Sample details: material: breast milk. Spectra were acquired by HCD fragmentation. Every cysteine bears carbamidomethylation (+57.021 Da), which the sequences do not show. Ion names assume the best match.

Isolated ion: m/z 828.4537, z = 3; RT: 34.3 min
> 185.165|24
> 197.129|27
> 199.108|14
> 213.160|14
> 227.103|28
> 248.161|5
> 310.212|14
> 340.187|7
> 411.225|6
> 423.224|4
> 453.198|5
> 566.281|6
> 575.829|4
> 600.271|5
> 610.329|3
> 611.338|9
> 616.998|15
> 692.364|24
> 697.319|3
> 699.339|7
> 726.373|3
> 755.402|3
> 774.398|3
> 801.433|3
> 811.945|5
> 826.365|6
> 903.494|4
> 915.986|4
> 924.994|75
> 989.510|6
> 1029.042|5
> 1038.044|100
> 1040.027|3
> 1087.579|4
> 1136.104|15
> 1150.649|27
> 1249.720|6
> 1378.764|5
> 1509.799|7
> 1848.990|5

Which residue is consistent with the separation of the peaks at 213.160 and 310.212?
The difference is 97.052, which corresponds to proline (P), residue mass 97.053.

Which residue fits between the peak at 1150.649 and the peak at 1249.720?
Observed 99.071, residue mass 99.068, matched to valine (V).

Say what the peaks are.
1038.044 y18++ | 924.994 y16++ | 227.103 int. PQ(+0.98) | 1150.649 y10 | 197.129 int. PV | 185.165 a2 | 1136.104 y20++ | 213.160 b2 | 199.108 int. PQ(+0.98)-CO | 310.212 b3 | 611.338 y5 | 340.187 int. PEI | 1509.799 y13 | 699.339 int. PEIMEV | 411.225 y3 | 1249.720 y11 | 566.281 int. PQ(+0.98)PEI | 989.510 y17++ | 1029.042 y18-H2O++ | 600.271 int. PEIME | 811.945 y14++ | 1378.764 y12 | 453.198 int. PQ(+0.98)PE | 248.161 y2 | 1848.990 y16 | 1087.579 y19++ | 575.829 y10++ | 423.224 int. PVPQ(+0.98) | 915.986 y16-H2O++ | 697.319 int. PQ(+0.98)PEIM | 755.402 y13++ | 726.373 y6

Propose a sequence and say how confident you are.
VLPVPQ(+0.98)PEIMEVPKAKDTVYTK
Confidence in the match: confident

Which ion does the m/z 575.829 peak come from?
m/z 575.829 is labelled y10++, which refers to the last 10 residues (PKAKDTVYTK), charge 2+.

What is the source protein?
Beta-casein (CSN2, P05814), residues 90 to 111.

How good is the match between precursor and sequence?
theoretical_mz=828.4537; error=0.0 ppm.

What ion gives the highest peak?
The peak at m/z 1038.044 is the ion y18++, which here means the last 18 residues (PQPEIMEVPKAKDTVYTK), charge 2+.